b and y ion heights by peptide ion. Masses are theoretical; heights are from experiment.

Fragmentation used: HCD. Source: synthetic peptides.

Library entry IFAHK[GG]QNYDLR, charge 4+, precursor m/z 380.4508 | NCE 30
> 1050.533 0.030 = y7,
> 839.452 0.010 = b6,
> 808.395 0.070 = y6,
> 680.336 0.110 = y5,
> 629.818 0.020 = y9^2+,
> 594.299 0.140 = y8^2+,
> 566.293 0.240 = y4,
> 469.256 0.010 = b4,
> 403.230 0.460 = y3,
> 288.203 1.000 = y2,
> 283.650 0.030 = y4^2+,
> 261.160 0.030 = b2,
> 175.119 0.270 = y1

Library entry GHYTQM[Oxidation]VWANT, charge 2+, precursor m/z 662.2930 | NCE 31
> 1090.477 0.190 = b9,
> 1019.440 0.220 = b8,
> 833.361 1.000 = b7,
> 734.293 0.670 = b6,
> 587.257 0.250 = b5,
> 545.742 0.100 = b9^2+,
> 510.224 0.140 = b8^2+,
> 491.225 0.080 = y4,
> 459.199 0.120 = b4,
> 417.184 0.080 = b7^2+,
> 367.650 0.260 = b6^2+,
> 358.151 0.290 = b3,
> 305.146 0.070 = y3,
> 294.132 0.020 = b5^2+,
> 234.108 0.360 = y2,
> 195.088 0.540 = b2,
> 120.066 0.180 = y1

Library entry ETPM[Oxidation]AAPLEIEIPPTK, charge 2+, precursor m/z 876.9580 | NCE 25
> 1311.650 0.030 = b12,
> 1278.730 0.040 = y12,
> 1207.693 0.070 = y11,
> 1136.656 0.450 = y10,
> 926.519 0.020 = y8,
> 812.437 0.010 = y15^2+,
> 797.477 0.020 = y7,
> 761.913 1.000 = y14^2+,
> 714.313 0.010 = b7,
> 684.393 0.010 = y6,
> 617.260 0.100 = b6,
> 555.350 0.020 = y5,
> 546.223 0.020 = b5,
> 442.266 0.310 = y4

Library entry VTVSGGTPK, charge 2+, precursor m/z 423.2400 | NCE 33
> 746.404 0.390 = y8,
> 645.357 0.700 = y7,
> 546.288 0.860 = y6,
> 459.256 0.270 = y5,
> 387.224 0.010 = b4,
> 345.213 0.050 = y3,
> 244.166 1.000 = y2,
> 201.123 0.390 = b2,
> 147.113 0.150 = y1

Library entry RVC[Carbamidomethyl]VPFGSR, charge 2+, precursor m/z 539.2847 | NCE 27
> 921.461 0.543 = y8,
> 903.451 0.435 = b8,
> 822.393 0.196 = y7,
> 816.419 0.283 = b7,
> 759.397 0.391 = b6,
> 662.362 0.065 = y6,
> 563.294 0.283 = y5,
> 515.276 1.000 = b4,
> 416.207 0.109 = b3,
> 408.713 0.087 = b7^2+,
> 306.668 0.065 = b5^2+,
> 175.119 0.630 = y1

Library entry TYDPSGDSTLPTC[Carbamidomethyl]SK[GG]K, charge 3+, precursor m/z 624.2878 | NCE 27
> 1394.658 0.020 = y12,
> 1307.626 0.020 = y11,
> 1250.604 0.010 = y10,
> 1135.578 0.040 = y9,
> 1048.546 0.030 = y8,
> 1037.442 0.040 = b10,
> 947.498 0.080 = y7,
> 924.358 0.110 = b9,
> 885.404 0.010 = y15^2+,
> 834.414 1.000 = y6,
> 823.310 0.030 = b8,
> 803.872 0.280 = y14^2+,
> 746.359 0.520 = y13^2+,
> 737.361 0.160 = y5,
> 736.278 0.040 = b7,
> 697.833 0.030 = y12^2+,
> 654.317 0.020 = y11^2+,
> 636.313 0.090 = y4,
> 564.230 0.010 = b5,
> 476.283 0.040 = y3,
> 474.253 0.040 = y7^2+,
> 417.711 0.460 = y6^2+,
> 389.251 0.020 = y2,
> 380.145 0.150 = b3,
> 265.118 0.160 = b2,
> 147.113 0.020 = y1

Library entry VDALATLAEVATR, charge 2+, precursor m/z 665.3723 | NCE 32
> 1230.669 0.050 = y12,
> 1115.642 0.090 = y11,
> 1044.605 0.170 = y10,
> 931.521 0.990 = y9,
> 884.472 0.020 = b9,
> 860.484 1.000 = y8,
> 759.436 0.480 = y7,
> 684.393 0.030 = b7,
> 646.352 0.760 = y6,
> 575.315 0.290 = y5,
> 571.309 0.050 = b6,
> 470.261 0.080 = b5,
> 446.272 0.160 = y4,
> 399.224 0.170 = b4,
> 347.204 0.120 = y3,
> 286.140 0.970 = b3,
> 276.167 0.060 = y2,
> 215.103 0.410 = b2,
> 175.119 0.090 = y1

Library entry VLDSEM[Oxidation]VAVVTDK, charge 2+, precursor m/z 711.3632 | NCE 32
> 1322.651 0.090 = y12,
> 1209.567 1.000 = y11,
> 1160.587 0.070 = b11,
> 1094.540 0.410 = y10,
> 1007.508 0.220 = y9,
> 960.471 0.070 = b9,
> 878.465 0.420 = y8,
> 861.402 0.100 = b8,
> 790.365 0.060 = b7,
> 731.430 0.420 = y7,
> 691.297 0.110 = b6,
> 661.829 0.100 = y12^2+,
> 632.361 0.770 = y6,
> 605.287 0.030 = y11^2+,
> 561.324 0.440 = y5,
> 547.774 0.040 = y10^2+,
> 544.261 0.030 = b5,
> 462.256 0.940 = y4,
> 439.736 0.030 = y8^2+,
> 415.219 0.070 = b4,
> 363.187 0.820 = y3,
> 328.187 0.320 = b3,
> 262.140 0.310 = y2,
> 213.160 0.740 = b2,
> 147.113 0.260 = y1

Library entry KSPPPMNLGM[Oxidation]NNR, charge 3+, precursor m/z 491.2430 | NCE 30
> 834.389 0.180 = y7,
> 752.376 0.240 = b7,
> 720.346 0.190 = y6,
> 638.333 0.160 = b6,
> 628.797 0.070 = y11^2+,
> 607.262 1.000 = y5,
> 592.284 0.020 = b11^2+,
> 580.271 0.130 = y10^2+,
> 550.240 0.140 = y4,
> 531.745 0.060 = y9^2+,
> 507.293 0.080 = b5,
> 461.744 0.040 = b9^2+,
> 433.234 0.080 = b8^2+,
> 410.240 0.430 = b4,
> 403.205 0.170 = y3,
> 376.692 0.080 = b7^2+,
> 360.677 0.070 = y6^2+,
> 313.187 0.080 = b3,
> 304.134 0.050 = y5^2+,
> 289.162 0.030 = y2,
> 275.624 0.020 = y4^2+,
> 254.150 0.090 = b5^2+,
> 216.134 0.070 = b2,
> 175.119 0.210 = y1,
> 157.097 0.030 = b3^2+

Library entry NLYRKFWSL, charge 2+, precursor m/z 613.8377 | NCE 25
> 1008.541 0.320 = b7,
> 999.541 0.690 = y7,
> 836.478 0.180 = y6,
> 822.462 0.700 = b6,
> 675.394 0.360 = b5,
> 556.816 0.340 = y8^2+,
> 548.290 0.850 = b8^2+,
> 504.774 1.000 = b7^2+,
> 500.274 0.390 = y7^2+,
> 405.213 0.340 = y3,
> 391.198 0.110 = b3,
> 228.134 0.580 = b2,
> 219.134 0.530 = y2,
> 132.102 0.130 = y1

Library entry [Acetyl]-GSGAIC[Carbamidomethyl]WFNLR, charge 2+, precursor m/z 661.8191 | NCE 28
> 1148.519 0.020 = b10,
> 1136.567 0.020 = y9,
> 1079.546 0.060 = y8,
> 1008.508 0.400 = y7,
> 895.424 1.000 = y6,
> 774.324 0.020 = b7,
> 735.394 0.390 = y5,
> 612.303 0.020 = y10^2+,
> 588.245 0.060 = b6,
> 568.787 0.010 = y9^2+,
> 549.314 0.260 = y4,
> 504.758 0.080 = y7^2+,
> 448.216 0.110 = y6^2+,
> 428.214 0.240 = b5,
> 402.246 0.170 = y3,
> 315.130 0.950 = b4,
> 288.203 0.070 = y2,
> 244.093 0.490 = b3,
> 187.071 0.010 = b2,
> 175.119 0.080 = y1

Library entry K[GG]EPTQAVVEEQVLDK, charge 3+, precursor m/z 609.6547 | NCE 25
> 1455.769 0.030 = y13,
> 1129.610 0.060 = y10,
> 1096.563 0.020 = b9,
> 1058.573 0.140 = y9,
> 967.521 0.060 = b8,
> 959.504 1.000 = y8,
> 868.452 0.440 = b7,
> 860.436 0.720 = y7,
> 769.384 0.870 = b6,
> 731.393 0.320 = y6,
> 728.388 0.040 = y13^2+,
> 726.870 0.030 = b12^2+,
> 698.347 0.230 = b5,
> 677.336 0.030 = b11^2+,
> 613.307 0.030 = b10^2+,
> 602.351 0.100 = y5,
> 570.288 0.040 = b4,
> 565.309 0.010 = y10^2+,
> 548.785 0.030 = b9^2+,
> 529.790 0.030 = y9^2+,
> 484.264 0.040 = b8^2+,
> 480.256 0.140 = y8^2+,
> 474.292 0.060 = y4,
> 434.730 0.160 = b7^2+,
> 385.196 0.380 = b6^2+,
> 375.224 0.110 = y3,
> 372.188 0.080 = b2,
> 349.677 0.110 = b5^2+,
> 262.140 0.140 = y2,
> 147.113 0.040 = y1

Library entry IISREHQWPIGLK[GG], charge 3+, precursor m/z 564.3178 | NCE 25
> 1050.548 0.250 = b8,
> 864.469 0.200 = b7,
> 827.477 0.110 = y6,
> 736.410 0.260 = b6,
> 732.889 0.290 = y11^2+,
> 715.899 1.000 = b12^2+,
> 659.357 0.800 = b11^2+,
> 641.398 0.330 = y5,
> 630.846 0.330 = b10^2+,
> 574.304 0.210 = b9^2+,
> 525.778 0.830 = b8^2+,
> 478.272 0.040 = y7^2+,
> 432.738 0.540 = b7^2+,
> 431.261 0.210 = y3,
> 374.240 0.160 = y2,
> 368.709 0.040 = b6^2+,
> 321.203 0.070 = y5^2+,
> 261.156 0.910 = y1,
> 227.175 0.160 = b2

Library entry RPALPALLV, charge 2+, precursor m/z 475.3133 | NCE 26
> 832.540 0.140 = b8,
> 719.456 1.000 = b7,
> 606.372 0.300 = b6,
> 512.344 0.010 = y5,
> 438.282 0.040 = b4,
> 416.774 0.080 = b8^2+,
> 360.232 0.120 = b7^2+,
> 303.690 0.040 = b6^2+,
> 268.171 0.020 = b5^2+,
> 231.170 0.220 = y2,
> 118.086 0.060 = y1